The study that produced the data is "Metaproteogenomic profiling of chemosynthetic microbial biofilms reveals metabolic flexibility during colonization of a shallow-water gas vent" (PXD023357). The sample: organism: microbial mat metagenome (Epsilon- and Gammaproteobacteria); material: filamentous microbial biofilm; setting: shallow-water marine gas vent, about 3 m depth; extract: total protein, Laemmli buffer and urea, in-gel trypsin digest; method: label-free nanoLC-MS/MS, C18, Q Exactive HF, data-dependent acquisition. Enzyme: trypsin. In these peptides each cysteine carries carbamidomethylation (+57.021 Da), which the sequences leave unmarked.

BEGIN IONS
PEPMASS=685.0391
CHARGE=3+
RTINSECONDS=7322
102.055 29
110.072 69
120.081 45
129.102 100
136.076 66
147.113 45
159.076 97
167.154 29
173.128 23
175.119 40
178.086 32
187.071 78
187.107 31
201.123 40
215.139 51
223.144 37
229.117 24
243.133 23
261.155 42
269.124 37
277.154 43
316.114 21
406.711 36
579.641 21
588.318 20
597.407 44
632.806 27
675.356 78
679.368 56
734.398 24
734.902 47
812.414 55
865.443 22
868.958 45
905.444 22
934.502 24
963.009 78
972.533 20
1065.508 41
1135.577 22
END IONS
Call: KGFTLRPGDGVIHSWLNR
How sure: 90%
Modifications: none
Calculated monoisotopic mass: 2052.1017 Da
Error: -3.0 ppm
Share of listed intensity explained: 30%
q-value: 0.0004
Observed mass: 2052.095 Da
Order not fixed by the main ion series: F3-D9, G10-I12, S14-N17
Peak annotations: {"y17^2": 963.009, "y5": 675.356, "immonium H": 110.072, "precursor-NH3^3": 679.368, "y6": 812.414, "immonium F": 120.081, "y1": 175.119, "y6^2": 406.711, "y16^2": 934.502, "b9": 972.533}